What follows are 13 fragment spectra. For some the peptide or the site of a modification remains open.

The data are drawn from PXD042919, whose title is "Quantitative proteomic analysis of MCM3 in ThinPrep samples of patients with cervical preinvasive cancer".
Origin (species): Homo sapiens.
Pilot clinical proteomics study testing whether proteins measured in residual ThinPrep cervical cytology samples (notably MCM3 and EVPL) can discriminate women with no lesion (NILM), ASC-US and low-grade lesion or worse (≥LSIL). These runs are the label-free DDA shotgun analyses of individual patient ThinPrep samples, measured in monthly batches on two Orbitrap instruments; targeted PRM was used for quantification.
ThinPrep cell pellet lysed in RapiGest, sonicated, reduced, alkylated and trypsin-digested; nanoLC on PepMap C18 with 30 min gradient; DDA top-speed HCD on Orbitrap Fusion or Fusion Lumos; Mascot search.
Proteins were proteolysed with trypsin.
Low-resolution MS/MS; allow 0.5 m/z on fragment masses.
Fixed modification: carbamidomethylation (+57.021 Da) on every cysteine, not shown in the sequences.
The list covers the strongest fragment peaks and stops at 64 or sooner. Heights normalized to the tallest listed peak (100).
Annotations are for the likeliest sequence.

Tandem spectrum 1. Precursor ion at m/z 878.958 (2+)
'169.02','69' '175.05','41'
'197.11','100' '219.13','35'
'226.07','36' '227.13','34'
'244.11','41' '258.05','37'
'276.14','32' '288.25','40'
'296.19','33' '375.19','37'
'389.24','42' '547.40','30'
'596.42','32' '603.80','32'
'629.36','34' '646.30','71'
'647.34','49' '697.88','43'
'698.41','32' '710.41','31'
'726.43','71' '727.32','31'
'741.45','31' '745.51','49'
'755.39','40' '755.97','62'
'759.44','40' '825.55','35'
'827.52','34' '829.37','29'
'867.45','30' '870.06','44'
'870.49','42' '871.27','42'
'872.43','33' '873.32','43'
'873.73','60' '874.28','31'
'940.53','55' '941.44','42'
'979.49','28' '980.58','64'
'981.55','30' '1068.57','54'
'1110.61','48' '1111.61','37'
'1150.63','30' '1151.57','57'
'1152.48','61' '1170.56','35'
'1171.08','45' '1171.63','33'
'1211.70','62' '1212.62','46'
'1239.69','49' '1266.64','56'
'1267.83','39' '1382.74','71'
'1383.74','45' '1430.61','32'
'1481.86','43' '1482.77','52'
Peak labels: y1 = 175.05, y2 = 288.25, y3 = 389.24, y6 = 745.51, y9 = 1110.61, y10 = 1239.69, y11 = 1382.74, y12 = 1481.86, y12++ = 741.45, b2 = 276.14, b3 = 375.19, b5-H2O = 629.36, parent-H2O++ = 870.06, y9 M+1 = 1111.61, y11 M+1 = 1383.74
First choice: FKVE[+14.0157]ESYDLKDTLR
Estimated probability: 70%
Runners-up: FKVEE[+14.0157]SYDLKDTLR - 10%; FKVEESYDLKD[+14.0157]TLR - 5%
Source protein: Serpin B3 (SERPINB3, P29508)
Taxon: Homo sapiens

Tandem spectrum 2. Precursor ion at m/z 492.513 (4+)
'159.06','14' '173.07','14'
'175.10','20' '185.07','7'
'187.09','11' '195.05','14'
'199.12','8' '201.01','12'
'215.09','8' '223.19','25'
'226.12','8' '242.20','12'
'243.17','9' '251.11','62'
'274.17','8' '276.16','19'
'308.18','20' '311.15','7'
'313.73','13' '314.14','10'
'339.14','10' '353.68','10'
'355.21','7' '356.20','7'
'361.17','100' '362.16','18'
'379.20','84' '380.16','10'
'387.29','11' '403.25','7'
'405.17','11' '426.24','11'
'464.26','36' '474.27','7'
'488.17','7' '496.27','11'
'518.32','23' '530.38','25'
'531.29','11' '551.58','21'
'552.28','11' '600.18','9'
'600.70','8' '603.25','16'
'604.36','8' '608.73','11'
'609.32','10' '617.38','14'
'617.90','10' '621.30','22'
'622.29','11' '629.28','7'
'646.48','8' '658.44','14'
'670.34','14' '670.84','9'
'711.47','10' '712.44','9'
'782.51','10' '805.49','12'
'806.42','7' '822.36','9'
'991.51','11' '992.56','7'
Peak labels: y1 = 175.10, y2 = 274.17, y3 = 387.29, y4 = 530.38, y5 = 658.44, y6 = 805.49, y6++ = 403.25, y8 = 991.51, y8++ = 496.27, y10++ = 617.38, b3 = 308.18, b4 = 405.17, b6 = 621.30, b6++ = 311.15, b6-H2O = 603.25, b12-H2O++ = 646.48, y4 M+1 = 531.29, b6-H2O M+1 = 604.36, b6 M+1 = 622.29, y6 M+1 = 806.42, y8 M+1 = 992.56
First choice: LGHPDTLNQGEFKE[+14.0157]LVR
Estimated probability: 90%
Calculated monoisotopic mass: 1966.0272 Da
Matched intensity: 27%
Backbone bonds with an ion: 11 of 16
Source protein: Protein S100-A9 (S100A9, P06702)
Taxon: Homo sapiens
Residues the ladder does not order: L1-H3, D5-T6, N8-Q9, G10-E11

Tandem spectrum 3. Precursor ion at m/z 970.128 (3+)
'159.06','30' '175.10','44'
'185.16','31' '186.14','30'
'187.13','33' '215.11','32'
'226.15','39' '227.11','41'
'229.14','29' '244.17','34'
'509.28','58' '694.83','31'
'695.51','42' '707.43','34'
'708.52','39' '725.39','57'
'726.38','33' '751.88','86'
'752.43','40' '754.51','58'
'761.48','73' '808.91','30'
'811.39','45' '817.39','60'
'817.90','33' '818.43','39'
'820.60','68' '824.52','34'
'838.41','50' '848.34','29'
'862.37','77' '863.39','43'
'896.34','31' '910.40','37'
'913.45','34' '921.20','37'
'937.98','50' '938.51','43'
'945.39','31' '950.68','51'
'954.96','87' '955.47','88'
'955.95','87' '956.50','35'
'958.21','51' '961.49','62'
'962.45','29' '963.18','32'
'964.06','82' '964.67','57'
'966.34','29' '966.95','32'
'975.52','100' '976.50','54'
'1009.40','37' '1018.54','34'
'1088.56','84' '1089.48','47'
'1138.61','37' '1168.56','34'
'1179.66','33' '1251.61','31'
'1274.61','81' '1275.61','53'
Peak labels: y1 = 175.10, y6 = 761.48, y7 = 862.37, y8 = 975.52, y9 = 1088.56, y10 = 1274.61, y13++ = 817.39, y20++ = 1179.66, b2 = 229.14, b7 = 848.34, b13++ = 695.51, b14++ = 752.43, immonium W = 159.06, y7 M+1 = 863.39, y8 M+1 = 976.50, y9 M+1 = 1089.48
First choice: LN[+0.9840]NAHHCGGSLINNMWILTAAHCFR
Estimated probability: 45%
Runners-up: LNNAHHCGGSLINNMWILTAAHCFR at M+1 - 45%
Source protein: Transmembrane protease serine 11D (TMPRSS11D, O60235)
Taxon: Homo sapiens

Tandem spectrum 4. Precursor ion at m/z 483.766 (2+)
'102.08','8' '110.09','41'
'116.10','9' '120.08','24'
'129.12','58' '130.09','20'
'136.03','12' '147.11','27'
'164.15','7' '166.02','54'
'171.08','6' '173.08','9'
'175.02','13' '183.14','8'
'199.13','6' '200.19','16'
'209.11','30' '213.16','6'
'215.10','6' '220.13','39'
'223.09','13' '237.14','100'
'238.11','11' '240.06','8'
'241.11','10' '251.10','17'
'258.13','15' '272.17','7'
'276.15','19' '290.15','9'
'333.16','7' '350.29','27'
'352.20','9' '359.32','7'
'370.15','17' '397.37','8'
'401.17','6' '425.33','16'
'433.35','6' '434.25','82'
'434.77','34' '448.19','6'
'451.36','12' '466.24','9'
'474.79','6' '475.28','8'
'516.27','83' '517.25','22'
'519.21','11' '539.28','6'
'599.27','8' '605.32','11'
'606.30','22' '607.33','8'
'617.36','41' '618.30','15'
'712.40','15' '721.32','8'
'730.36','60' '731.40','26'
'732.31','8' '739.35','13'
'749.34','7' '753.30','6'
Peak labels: y1 = 147.11, y2 = 276.15, y4 = 516.27, y5 = 617.36, y6 = 730.36, y7++ = 434.25, b2 = 237.14, b3 = 350.29, b4 = 451.36, y1-H2O = 129.12, y2-H2O = 258.13, y3-H2O = 401.17, y5-H2O = 599.27, y6-H2O = 712.40, b3-NH3 = 333.16, b4-H2O = 433.35, a2 = 209.11, parent-H2O++ = 474.79, immonium H = 110.09, y4 M+1 = 517.25, y5 M+1 = 618.30, y6 M+1 = 731.40
First choice: VHLTPE[+14.0157]EK
Estimated probability: 70%
Runners-up: VHLTPEE[+14.0157]K - 20%

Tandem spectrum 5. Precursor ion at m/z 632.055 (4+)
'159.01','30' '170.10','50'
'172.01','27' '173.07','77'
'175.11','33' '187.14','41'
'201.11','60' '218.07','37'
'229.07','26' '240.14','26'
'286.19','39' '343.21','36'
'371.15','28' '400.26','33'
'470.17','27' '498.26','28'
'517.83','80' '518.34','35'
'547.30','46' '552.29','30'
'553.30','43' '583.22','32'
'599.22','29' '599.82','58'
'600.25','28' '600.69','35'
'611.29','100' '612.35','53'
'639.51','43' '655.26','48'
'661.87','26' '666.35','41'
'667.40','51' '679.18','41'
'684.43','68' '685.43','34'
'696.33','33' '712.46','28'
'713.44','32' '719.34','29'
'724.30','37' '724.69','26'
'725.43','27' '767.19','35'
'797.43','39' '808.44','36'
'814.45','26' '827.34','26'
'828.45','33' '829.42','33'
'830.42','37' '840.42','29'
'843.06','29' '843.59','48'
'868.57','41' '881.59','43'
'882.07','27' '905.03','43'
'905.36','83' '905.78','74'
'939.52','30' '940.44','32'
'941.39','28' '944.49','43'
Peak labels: y2 = 286.19, y3 = 400.26, y4 = 547.30, y5 = 684.43, y6 = 797.43, y7 = 868.57, y8 = 939.52, y11++ = 599.82, b4 = 498.26, b5 = 611.29, b15++ = 829.42, y5-H2O = 666.35, y13-H2O++ = 719.34, y8++ or a4 = 470.17, b5 M+1 = 612.35, y5 M+1 = 685.43
First choice: FHVNLLCGEEQGSDAALHFNPR[+14.0157]
Estimated probability: 80%

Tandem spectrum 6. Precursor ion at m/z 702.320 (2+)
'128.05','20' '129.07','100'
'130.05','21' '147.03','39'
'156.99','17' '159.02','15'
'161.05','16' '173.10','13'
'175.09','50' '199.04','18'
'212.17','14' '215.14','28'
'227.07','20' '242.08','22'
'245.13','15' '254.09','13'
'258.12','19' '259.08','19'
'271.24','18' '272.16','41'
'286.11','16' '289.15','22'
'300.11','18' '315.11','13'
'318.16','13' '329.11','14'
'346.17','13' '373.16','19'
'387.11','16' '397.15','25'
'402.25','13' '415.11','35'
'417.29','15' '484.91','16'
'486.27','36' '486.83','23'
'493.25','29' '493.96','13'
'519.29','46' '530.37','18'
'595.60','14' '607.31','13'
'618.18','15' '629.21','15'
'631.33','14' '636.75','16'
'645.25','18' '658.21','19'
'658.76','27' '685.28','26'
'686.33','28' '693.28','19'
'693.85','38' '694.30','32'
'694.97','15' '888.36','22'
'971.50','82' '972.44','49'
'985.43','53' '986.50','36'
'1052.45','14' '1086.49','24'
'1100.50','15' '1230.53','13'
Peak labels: y2 = 318.16, y3 = 417.29, y4 = 530.37, y5 = 645.25, y7 = 888.36, y8 = 985.43, y8++ = 493.25, y9 = 1100.50, y11++ = 658.76, b10 = 1086.49, y2-H2O = 300.11, b2-H2O = 156.99, b3-H2O = 286.11, a2 = 147.03, y1 or b2 = 175.09, parent-H2O++ = 693.28, parent-NH3++ = 694.30, y8 M+1 = 986.50
First choice: SSEDPNEDIVE[+14.0157]R
Estimated probability: 80%
Runners-up: SSEDPNEDIVER[+14.0157] - 5%
Source protein: Immunoglobulin J chain (JCHAIN, P01591)
Taxon: Homo sapiens

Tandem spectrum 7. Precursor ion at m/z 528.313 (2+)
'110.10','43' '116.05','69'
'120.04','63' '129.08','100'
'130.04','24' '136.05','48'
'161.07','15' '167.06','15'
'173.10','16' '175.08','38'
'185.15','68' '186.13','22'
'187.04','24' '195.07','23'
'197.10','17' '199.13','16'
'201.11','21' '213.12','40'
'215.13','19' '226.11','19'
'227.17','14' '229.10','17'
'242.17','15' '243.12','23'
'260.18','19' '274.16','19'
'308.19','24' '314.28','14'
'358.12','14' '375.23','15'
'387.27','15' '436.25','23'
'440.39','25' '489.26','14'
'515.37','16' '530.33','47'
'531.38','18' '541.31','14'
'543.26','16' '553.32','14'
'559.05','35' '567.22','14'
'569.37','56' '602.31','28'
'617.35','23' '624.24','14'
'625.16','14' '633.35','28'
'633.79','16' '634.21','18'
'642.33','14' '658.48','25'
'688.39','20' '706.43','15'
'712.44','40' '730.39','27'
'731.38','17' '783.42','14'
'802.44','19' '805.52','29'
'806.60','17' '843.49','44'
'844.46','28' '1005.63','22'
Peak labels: y1 = 175.08, y4 = 489.26, y5 = 602.31, y6 = 730.39, y7 = 843.49, b2 = 213.12, y2-NH3 = 229.10, b2-H2O = 195.07, b3-H2O = 308.19, b4-H2O = 436.25, a2 = 185.15, y7 M+1 = 844.46
First choice: IVLQID[+14.0157]NAR
Estimated probability: 85%
Calculated monoisotopic mass: 1054.6135 Da
Matched intensity: 23%
Backbone bonds with an ion: 5 of 8
Residues the ladder does not order: I1-V2, D6-A8

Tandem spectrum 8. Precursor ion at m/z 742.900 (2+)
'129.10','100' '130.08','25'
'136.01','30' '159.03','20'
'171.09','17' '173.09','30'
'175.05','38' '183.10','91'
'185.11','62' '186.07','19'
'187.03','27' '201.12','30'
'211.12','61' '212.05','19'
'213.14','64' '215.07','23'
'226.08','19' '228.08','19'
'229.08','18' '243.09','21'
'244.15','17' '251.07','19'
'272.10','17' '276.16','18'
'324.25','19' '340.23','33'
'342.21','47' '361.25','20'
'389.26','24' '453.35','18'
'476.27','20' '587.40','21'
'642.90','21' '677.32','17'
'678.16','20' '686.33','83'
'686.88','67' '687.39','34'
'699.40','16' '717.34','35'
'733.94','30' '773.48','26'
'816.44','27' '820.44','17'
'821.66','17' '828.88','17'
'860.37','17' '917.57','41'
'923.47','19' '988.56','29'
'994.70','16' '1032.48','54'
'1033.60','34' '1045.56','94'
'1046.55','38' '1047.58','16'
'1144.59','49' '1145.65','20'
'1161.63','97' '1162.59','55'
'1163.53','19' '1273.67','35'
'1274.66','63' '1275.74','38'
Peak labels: y2 = 276.16, y3 = 389.26, y5 = 587.40, y7 = 773.48, y8 = 860.37, y9 = 917.57, y10 = 1032.48, y11 = 1161.63, y12 = 1274.66, y13++ = 686.33, b2 = 211.12, b3 = 324.25, b4 = 453.35, y1-H2O = 171.09, y6-NH3 = 699.40, a2 = 183.10, parent-H2O++ = 733.94, y10 M+1 = 1033.60, y11 M+1 = 1162.59, y12 M+1 = 1275.74
First choice: IPIEDGSGEVVLSR[+14.0157]
Estimated probability: 65%
Runners-up: IPIEDGSGE[+14.0157]VVLSR - 10%

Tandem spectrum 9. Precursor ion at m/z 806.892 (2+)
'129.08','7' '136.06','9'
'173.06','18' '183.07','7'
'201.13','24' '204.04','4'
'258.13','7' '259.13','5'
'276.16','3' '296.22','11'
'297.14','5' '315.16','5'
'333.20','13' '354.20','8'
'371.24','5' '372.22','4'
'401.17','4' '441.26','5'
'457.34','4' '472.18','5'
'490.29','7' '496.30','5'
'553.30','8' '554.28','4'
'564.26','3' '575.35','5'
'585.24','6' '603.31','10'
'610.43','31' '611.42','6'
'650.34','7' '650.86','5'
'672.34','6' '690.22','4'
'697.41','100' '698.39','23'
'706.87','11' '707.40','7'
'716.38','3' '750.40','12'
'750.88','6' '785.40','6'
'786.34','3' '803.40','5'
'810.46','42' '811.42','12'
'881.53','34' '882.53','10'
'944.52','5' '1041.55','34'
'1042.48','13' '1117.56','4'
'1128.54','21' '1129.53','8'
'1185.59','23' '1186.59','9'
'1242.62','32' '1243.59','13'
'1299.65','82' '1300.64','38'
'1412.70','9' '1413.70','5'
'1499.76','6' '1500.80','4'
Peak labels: y2 = 276.16, y3 = 333.20, y4 = 496.30, y5 = 553.30, y6 = 610.43, y7 = 697.41, y8 = 810.46, y9 = 881.53, y9++ = 441.26, y10 = 1041.55, y11 = 1128.54, y12 = 1185.59, y13 = 1242.62, y14 = 1299.65, y14++ = 650.34, y15 = 1412.70, y15++ = 706.87, y16 = 1499.76, y16++ = 750.40, b2 = 201.13, b4 = 371.24, b9 = 803.40, b13 = 1117.56, y2-H2O = 258.13, y3-H2O = 315.16, b2-H2O = 183.07, b3-H2O = 296.22, b9-H2O = 785.40, a2 = 173.06, a6 = 457.34, immonium Y = 136.06, y6 M+1 = 611.42, y7 M+1 = 698.39, b9-H2O M+1 = 786.34, y8 M+1 = 811.42, y9 M+1 = 882.53, y10 M+1 = 1042.48, y11 M+1 = 1129.53, y12 M+1 = 1186.59, y13 M+1 = 1243.59, y14 M+1 = 1300.64, y15 M+1 = 1413.70, y16 M+1 = 1500.80
First choice: ISIGGGSCAISGGYGSR[+14.0157]
Estimated probability: 90%
Calculated monoisotopic mass: 1611.7675 Da
Matched intensity: 86%
Backbone bonds with an ion: 15 of 16
Residues the ladder does not order: S16-R17

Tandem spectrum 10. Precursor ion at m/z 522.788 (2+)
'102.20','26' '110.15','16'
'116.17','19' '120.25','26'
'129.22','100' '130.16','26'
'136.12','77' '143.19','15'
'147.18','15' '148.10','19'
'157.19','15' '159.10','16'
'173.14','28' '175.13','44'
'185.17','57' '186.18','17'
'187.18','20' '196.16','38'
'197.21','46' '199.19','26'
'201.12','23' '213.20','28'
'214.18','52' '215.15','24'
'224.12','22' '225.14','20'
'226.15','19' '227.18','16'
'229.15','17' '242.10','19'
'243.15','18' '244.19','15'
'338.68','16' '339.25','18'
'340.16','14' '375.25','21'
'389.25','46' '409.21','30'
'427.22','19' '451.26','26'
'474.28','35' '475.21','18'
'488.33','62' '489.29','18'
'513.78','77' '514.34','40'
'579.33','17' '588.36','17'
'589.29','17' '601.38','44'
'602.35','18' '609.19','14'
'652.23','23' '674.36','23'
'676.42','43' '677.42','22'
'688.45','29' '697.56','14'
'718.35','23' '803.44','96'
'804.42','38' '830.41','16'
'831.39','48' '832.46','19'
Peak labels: y1 = 175.13, y3 = 375.25, y4 = 488.33, y5 = 601.38, y6 = 688.45, y7 = 803.44, b2 = 242.10, b2-H2O = 224.12, b3-H2O = 339.25, b4-NH3 = 427.22, a2 = 214.18, parent-H2O++ = 513.78, y4 M+1 = 489.29, y5 M+1 = 602.35, y7 M+1 = 804.42
First choice: QLDSLLGE[+14.0157]R
Estimated probability: 90%
Calculated monoisotopic mass: 1043.5611 Da
Matched intensity: 31%
Backbone bonds with an ion: 6 of 8
Source protein: Keratin, type II cytoskeletal 2 oral (KRT76, Q01546)
Taxon: Homo sapiens
Residues the ladder does not order: Q1-L2, G7-E8

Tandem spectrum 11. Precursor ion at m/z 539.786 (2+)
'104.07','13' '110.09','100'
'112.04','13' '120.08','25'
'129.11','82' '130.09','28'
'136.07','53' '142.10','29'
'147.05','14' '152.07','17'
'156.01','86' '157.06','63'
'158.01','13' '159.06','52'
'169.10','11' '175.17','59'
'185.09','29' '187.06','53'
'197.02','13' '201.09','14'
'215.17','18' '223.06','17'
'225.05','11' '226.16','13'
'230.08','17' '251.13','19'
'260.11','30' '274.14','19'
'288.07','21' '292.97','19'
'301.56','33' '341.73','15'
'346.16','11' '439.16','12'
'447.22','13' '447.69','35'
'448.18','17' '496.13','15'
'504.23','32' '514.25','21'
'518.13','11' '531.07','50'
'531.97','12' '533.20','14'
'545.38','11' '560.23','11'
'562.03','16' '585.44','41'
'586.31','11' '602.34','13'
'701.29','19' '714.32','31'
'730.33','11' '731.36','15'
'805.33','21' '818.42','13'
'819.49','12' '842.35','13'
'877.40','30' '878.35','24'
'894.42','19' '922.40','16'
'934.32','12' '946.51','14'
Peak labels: y1 = 175.17, y5 = 602.34, y5++ = 301.56, y6 = 731.36, y7 = 894.42, y7++ = 447.69, y8++ = 504.23, b2 = 185.09, y4-NH3 = 514.25, b7-H2O = 730.33, immonium Y = 136.07
First choice: ALYEAGE[+14.0157]RR
Estimated probability: 75%
Runners-up: ALYEAGER[+14.0157]R - 15%
Source protein: Annexin A1 (ANXA1, P04083)
Taxon: Homo sapiens

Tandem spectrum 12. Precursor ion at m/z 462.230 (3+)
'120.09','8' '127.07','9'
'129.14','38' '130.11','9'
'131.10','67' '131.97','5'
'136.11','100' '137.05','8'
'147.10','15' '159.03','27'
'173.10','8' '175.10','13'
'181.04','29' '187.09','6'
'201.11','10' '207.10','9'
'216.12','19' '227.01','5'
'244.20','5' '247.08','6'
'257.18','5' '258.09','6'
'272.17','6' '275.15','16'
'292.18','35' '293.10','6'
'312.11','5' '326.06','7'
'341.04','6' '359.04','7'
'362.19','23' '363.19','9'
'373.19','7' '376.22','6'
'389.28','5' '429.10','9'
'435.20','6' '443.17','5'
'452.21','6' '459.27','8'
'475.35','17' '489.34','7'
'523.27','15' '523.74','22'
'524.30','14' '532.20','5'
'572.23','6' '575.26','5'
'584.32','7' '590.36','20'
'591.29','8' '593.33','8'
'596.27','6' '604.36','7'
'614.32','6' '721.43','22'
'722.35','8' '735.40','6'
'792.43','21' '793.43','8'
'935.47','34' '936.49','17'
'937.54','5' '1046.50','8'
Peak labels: y1 = 147.10, y2 = 275.15, y3 = 362.19, y4 = 475.35, y5 = 590.36, y6 = 721.43, y7 = 792.43, y8 = 935.47, y9++ = 532.20, b2 = 159.03, b5 = 593.33, y1-H2O = 129.14, y2-H2O = 257.18, y5-H2O = 572.23, y8-H2O++ = 459.27, y9-NH3 = 1046.50, y9-H2O++ = 523.27, b5-H2O = 575.26, b7-H2O++ = 389.28, a2 = 131.10, immonium Y = 136.11, y5 M+1 = 591.29, y6 M+1 = 722.35, y7 M+1 = 793.43, y8 M+1 = 936.49
First choice: SAYQE[+14.0157]AMDISKK
Estimated probability: 90%
Calculated monoisotopic mass: 1383.6704 Da
Matched intensity: 59%
Backbone bonds with an ion: 10 of 11
Source protein: 14-3-3 protein sigma (SFN, P31947)
Taxon: Homo sapiens
Residues the ladder does not order: S1-A2

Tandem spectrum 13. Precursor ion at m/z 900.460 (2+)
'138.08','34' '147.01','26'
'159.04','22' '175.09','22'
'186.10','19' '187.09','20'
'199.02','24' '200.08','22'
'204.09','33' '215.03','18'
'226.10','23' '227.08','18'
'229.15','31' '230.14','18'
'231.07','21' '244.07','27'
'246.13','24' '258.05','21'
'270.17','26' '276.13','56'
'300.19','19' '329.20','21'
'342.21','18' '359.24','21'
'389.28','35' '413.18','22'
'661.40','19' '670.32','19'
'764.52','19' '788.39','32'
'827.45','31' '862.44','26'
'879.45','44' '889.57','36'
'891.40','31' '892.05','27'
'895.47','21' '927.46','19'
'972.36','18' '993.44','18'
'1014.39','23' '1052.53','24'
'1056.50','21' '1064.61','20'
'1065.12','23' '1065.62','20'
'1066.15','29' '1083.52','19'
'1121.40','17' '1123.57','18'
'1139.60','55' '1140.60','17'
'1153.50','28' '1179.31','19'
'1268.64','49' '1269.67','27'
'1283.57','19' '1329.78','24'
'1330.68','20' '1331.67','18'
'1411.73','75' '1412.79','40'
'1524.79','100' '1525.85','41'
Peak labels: y1 = 175.09, y2 = 246.13, y3 = 359.24, y7 = 788.39, y8 = 889.57, y9 = 1052.53, y10 = 1139.60, y11 = 1268.64, y12 = 1411.73, y13 = 1524.79, b2 = 276.13, b3 = 389.28, b5 = 661.40, y2-NH3 = 229.15, y3-NH3 = 342.21, parent-H2O++ = 891.40, y10 M+1 = 1140.60, y11 M+1 = 1269.67, y12 M+1 = 1412.79, y13 M+1 = 1525.85
First choice: FKLE[+14.0157]ESYTLNSDLAR
Estimated probability: 85%
Runners-up: FKLEE[+14.0157]SYTLNSDLAR - 5%
Calculated monoisotopic mass: 1798.9101 Da
Matched intensity: 43%
Backbone bonds with an ion: 10 of 14
Source protein: Leukocyte elastase inhibitor (SERPINB1, P30740)
Taxon: Homo sapiens
Residues the ladder does not order: F1-K2, L9-D12